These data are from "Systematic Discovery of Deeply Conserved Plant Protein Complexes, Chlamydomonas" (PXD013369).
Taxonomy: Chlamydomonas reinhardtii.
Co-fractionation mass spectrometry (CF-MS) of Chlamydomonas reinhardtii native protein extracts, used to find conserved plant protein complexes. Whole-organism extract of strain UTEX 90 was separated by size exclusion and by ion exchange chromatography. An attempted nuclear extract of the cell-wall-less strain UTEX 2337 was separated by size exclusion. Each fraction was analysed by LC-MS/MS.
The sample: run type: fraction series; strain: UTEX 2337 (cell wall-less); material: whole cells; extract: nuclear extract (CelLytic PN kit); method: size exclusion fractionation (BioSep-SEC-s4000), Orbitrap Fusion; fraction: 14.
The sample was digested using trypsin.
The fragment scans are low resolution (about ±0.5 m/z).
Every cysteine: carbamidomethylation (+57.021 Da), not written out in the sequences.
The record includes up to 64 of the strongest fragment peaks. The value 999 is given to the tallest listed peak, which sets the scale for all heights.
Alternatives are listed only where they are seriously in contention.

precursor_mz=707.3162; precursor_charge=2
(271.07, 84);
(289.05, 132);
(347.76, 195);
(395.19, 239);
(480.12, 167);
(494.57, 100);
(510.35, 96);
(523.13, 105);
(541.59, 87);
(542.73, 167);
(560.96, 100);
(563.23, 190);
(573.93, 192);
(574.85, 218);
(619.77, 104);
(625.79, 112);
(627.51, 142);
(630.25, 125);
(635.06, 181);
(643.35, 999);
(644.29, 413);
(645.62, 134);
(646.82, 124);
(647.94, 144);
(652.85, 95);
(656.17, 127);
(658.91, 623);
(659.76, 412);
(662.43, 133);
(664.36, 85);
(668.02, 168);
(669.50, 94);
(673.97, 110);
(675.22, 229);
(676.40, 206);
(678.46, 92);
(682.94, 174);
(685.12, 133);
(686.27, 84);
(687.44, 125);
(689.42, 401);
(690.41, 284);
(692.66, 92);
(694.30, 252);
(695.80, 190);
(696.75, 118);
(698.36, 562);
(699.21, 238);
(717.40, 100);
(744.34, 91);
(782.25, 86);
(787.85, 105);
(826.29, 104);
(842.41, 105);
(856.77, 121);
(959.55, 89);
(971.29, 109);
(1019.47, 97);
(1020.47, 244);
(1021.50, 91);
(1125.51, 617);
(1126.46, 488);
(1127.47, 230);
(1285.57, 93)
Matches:
  KCPGGTATMDGYR | 99%
Elemental formula: C57H92N18O20S2; Monoisotopic mass: 1412.6177 Da; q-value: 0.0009; Neutral mass: 1412.618 Da; Order taken from the database: P3-G4, G5-M9, G11-R13
Ion assignments: y3 = 395.19 | y4 = 510.35 | y9 = 971.29 | y11 = 1125.51 | y11 2+ = 563.23 | y12 = 1285.57 | y12 2+ = 643.35 | b2 = 289.05 | b10 = 1019.47 | b2-H2O = 271.07 | parent-H2O 2+ = 698.36 | y11 isotope = 1126.46